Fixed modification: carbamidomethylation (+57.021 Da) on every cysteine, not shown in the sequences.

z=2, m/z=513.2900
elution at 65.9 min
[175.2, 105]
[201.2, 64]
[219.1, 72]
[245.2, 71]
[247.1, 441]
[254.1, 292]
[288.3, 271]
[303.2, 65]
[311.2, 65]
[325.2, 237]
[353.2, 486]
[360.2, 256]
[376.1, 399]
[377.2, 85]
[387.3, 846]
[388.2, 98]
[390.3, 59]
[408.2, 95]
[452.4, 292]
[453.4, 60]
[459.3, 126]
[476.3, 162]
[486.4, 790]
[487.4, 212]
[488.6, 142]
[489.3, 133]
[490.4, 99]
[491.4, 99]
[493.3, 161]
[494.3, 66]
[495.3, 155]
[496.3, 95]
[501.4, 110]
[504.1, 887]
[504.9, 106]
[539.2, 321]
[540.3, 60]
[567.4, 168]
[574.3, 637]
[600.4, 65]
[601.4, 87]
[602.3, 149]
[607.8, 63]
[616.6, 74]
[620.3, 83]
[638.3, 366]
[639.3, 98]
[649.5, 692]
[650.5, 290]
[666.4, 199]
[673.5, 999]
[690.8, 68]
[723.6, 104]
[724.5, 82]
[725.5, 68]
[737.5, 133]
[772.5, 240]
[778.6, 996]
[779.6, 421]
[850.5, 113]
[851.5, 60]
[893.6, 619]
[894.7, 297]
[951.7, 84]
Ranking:
1. [+26.0157]-GGLVVDVGQR: 85%
2. other: 15%
Bonds covered: 7 of 9
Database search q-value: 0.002
Source protein: Small ribosomal subunit protein bS1 (rpsA, Q99U14)
Precursor neutral mass: 1024.565 Da
Order not fixed by the main ion series: G1-L3
Identified fragments: y(1) 175.2; b(3) 254.1; y(2) 303.2; a(4) 325.2; b(4) 353.2; y(3) 360.2; b(5) 452.4; b(5) iso1 453.4; y(4) 459.3; precursor-H2O^2 504.1; b(6) 567.4; y(5) 574.3; b(7) 666.4; y(6) 673.5; b(8) 723.6; y(7) 772.5; b(9) 851.5

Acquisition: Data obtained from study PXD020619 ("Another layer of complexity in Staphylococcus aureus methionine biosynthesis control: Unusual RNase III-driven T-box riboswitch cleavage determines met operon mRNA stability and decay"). The sample was prepared from Staphylococcus aureus subsp. aureus str. Newman. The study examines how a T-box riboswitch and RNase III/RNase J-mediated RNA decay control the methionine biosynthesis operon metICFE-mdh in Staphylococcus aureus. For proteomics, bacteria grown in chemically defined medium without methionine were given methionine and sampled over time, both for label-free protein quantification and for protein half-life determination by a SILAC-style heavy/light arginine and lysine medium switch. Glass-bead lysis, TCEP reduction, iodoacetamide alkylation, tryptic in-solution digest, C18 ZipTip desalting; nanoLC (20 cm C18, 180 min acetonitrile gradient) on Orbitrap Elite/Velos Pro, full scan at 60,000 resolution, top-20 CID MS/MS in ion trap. Recorded for this sample: strain: Newman; material: cells; medium: chemically defined medium without methionine; treatment: methionine addition after methionine deprivation; dose: 10 mM methionine; time: 240 min after methionine addition; method: Orbitrap Elite, label-free. Digestion protease: trypsin. The fragments were produced by CID. The fragment scans are low resolution (about ±0.5 m/z).